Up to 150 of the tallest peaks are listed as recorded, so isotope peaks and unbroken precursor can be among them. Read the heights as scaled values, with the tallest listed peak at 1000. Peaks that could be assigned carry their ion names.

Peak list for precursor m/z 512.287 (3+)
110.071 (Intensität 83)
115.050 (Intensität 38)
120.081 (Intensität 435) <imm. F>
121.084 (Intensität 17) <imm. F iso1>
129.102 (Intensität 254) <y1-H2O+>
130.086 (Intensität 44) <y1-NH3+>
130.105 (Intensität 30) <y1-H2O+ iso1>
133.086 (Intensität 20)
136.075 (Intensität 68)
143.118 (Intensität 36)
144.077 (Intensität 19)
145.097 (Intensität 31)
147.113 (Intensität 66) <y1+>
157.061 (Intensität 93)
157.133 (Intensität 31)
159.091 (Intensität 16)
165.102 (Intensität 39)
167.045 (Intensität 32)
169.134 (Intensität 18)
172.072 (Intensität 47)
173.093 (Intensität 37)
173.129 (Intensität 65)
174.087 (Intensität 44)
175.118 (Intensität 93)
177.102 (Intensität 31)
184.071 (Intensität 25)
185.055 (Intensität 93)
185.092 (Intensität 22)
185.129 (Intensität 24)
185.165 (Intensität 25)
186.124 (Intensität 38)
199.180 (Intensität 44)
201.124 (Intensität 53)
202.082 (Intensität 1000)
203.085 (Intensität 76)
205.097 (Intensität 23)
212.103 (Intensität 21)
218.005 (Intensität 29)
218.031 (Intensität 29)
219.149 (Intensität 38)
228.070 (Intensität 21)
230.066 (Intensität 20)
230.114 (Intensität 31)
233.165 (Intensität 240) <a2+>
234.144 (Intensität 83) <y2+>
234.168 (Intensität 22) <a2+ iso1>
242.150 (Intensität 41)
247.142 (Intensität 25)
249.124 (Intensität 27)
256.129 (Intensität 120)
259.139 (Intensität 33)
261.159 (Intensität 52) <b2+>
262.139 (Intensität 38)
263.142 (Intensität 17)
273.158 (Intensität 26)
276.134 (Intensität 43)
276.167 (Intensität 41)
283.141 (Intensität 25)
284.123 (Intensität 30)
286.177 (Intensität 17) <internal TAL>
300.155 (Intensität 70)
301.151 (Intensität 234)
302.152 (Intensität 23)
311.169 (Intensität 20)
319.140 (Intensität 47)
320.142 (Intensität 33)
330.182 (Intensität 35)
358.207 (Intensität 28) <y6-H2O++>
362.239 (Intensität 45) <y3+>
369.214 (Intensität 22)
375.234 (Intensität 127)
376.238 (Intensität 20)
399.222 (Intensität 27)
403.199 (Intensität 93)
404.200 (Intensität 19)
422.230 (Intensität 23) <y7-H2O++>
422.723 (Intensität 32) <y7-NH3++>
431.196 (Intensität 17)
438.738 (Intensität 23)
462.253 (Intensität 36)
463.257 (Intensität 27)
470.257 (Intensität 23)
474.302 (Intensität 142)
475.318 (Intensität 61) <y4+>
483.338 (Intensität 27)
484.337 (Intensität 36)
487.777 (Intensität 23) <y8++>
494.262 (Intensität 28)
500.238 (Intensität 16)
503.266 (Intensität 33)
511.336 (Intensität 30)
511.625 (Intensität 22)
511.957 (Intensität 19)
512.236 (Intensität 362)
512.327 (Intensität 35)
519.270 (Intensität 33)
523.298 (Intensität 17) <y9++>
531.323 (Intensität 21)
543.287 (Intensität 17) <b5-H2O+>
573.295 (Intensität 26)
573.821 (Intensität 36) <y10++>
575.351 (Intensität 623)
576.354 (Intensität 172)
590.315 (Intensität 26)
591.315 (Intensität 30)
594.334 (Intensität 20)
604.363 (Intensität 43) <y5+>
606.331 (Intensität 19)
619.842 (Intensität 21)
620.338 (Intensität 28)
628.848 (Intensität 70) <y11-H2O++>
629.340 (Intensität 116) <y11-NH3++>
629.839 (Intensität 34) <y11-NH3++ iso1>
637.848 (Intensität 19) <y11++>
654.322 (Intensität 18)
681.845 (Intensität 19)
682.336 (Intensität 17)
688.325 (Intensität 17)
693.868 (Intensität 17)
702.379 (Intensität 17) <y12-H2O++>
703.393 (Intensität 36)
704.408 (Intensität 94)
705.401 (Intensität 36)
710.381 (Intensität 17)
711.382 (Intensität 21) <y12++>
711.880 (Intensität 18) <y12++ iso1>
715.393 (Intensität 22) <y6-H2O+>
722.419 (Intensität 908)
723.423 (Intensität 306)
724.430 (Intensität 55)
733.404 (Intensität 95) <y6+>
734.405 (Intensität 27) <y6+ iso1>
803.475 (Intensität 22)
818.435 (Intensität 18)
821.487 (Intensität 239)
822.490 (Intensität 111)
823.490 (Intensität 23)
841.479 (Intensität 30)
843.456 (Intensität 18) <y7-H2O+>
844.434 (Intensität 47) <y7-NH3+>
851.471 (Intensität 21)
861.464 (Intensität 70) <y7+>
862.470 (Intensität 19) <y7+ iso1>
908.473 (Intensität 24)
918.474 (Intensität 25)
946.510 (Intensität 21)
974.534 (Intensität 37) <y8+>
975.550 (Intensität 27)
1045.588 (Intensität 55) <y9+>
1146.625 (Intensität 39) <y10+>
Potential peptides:
1) LFQTALQEEIKSK 0.99
Mods: none | Formula: C69H115N17O22 | Calculated mass: 1533.8403 Da | Explained intensity: 23% | Backbone bonds with an ion: 12 of 12 | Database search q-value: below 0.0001 | Protein match: Ras GTPase-activating-like protein IQGAP1 (Iqgap1, Q9JKF1) | Residues: 1025-1037 | Taxon: Mus musculus | Order not shown by the fragments: none
Probable second peptide in the scan: SNVFTVVTR/2 at m/z 511.79, with 175.118 = y1+, 202.082 = b2+, 276.167 = y2+, 301.151 = b3+, 375.234 = y3+, 474.302 = y4+, 575.351 = y5+, 722.419 = y6+, 821.487 = y7+

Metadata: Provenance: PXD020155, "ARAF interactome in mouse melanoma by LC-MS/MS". Sample origin: Mus musculus. Conditions of this sample: strain: NRAS-mutated mouse melanoma cells; material: cultured melanoma cells; medium: HAM F-12 with 10% fetal bovine serum; extract: anti-ARAF immunoprecipitation, on-bead tryptic digest. Digestion was done with trypsin. Instrument: Q Exactive HF-X; fragmentation: HCD.